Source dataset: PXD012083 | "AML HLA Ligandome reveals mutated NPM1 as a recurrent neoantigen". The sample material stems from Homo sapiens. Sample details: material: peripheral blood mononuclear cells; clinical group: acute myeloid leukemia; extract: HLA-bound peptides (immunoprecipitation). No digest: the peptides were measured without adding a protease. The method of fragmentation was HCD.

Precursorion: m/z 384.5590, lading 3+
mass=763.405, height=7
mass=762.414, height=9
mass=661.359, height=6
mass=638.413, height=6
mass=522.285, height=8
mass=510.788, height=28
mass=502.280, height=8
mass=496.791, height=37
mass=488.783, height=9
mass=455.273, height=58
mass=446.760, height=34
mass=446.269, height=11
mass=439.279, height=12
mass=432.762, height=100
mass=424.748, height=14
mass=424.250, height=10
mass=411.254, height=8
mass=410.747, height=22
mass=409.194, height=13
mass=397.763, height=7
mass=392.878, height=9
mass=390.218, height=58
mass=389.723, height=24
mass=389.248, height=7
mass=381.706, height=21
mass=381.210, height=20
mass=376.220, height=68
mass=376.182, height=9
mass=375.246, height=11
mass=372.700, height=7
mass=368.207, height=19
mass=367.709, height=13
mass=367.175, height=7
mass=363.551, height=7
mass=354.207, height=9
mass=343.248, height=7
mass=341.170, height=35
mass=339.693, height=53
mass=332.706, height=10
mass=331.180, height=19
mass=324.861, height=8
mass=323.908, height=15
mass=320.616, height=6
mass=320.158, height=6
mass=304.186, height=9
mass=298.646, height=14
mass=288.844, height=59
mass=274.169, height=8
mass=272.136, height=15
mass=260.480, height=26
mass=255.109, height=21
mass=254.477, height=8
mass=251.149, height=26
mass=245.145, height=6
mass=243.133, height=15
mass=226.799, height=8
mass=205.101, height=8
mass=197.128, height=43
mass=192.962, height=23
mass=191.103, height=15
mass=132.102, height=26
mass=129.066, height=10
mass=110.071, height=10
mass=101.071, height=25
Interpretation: DRHLRTLQI (prob. 99%)
Calculated monoisotopic mass: 1150.6571 Da; Error: -1.7 ppm; Bond coverage: 6 of 8; Protein: Endosome-associated-trafficking regulator 1 (ENTR1, Q96C92); Position in protein: 261-269; Measured neutral mass: 1150.655 Da; Residues whose order the peaks leave open: D1-R2, L4-R5
Interpreted peaks:
mass=763.405, height=7 (?)
mass=762.414, height=9 (?)
mass=661.359, height=6 (b5-NH3)
mass=638.413, height=6 (?)
mass=522.285, height=8 (?)
mass=510.788, height=28 (b8++)
mass=502.280, height=8 (b8-NH3++)
mass=496.791, height=37 (?)
mass=488.783, height=9 (?)
mass=455.273, height=58 (?)
mass=446.760, height=34 (b7++)
mass=446.269, height=11 (?)
mass=439.279, height=12 (?)
mass=432.762, height=100 (?)
mass=424.748, height=14 (?)
mass=424.250, height=10 (?)
mass=411.254, height=8 (?)
mass=410.747, height=22 (?)
mass=409.194, height=13 (b3)
mass=397.763, height=7 (?)
mass=392.878, height=9 (?)
mass=390.218, height=58 (b6++)
mass=389.723, height=24 (?)
mass=389.248, height=7 (?)
mass=381.706, height=21 (b6-NH3++)
mass=381.210, height=20 (b6-H2O++)
mass=376.220, height=68 (?)
mass=376.182, height=9 (?)
mass=375.246, height=11 (?)
mass=372.700, height=7 (?)
mass=368.207, height=19 (?)
mass=367.709, height=13 (?)
mass=367.175, height=7 (?)
mass=363.551, height=7 (?)
mass=354.207, height=9 (?)
mass=343.248, height=7 (?)
mass=341.170, height=35 (?)
mass=339.693, height=53 (b5++)
mass=332.706, height=10 (?)
mass=331.180, height=19 (b5-NH3++)
mass=324.861, height=8 (?)
mass=323.908, height=15 (?)
mass=320.616, height=6 (?)
mass=320.158, height=6 (?)
mass=304.186, height=9 (?)
mass=298.646, height=14 (?)
mass=288.844, height=59 (?)
mass=274.169, height=8 (?)
mass=272.136, height=15 (b2)
mass=260.480, height=26 (?)
mass=255.109, height=21 (b2-NH3)
mass=254.477, height=8 (?)
mass=251.149, height=26 (?)
mass=245.145, height=6 (?)
mass=243.133, height=15 (y2-NH3)
mass=226.799, height=8 (?)
mass=205.101, height=8 (b3++)
mass=197.128, height=43 (?)
mass=192.962, height=23 (?)
mass=191.103, height=15 (?)
mass=132.102, height=26 (y1)
mass=129.066, height=10 (?)
mass=110.071, height=10 (Imm-H)
mass=101.071, height=25 (Imm-Q)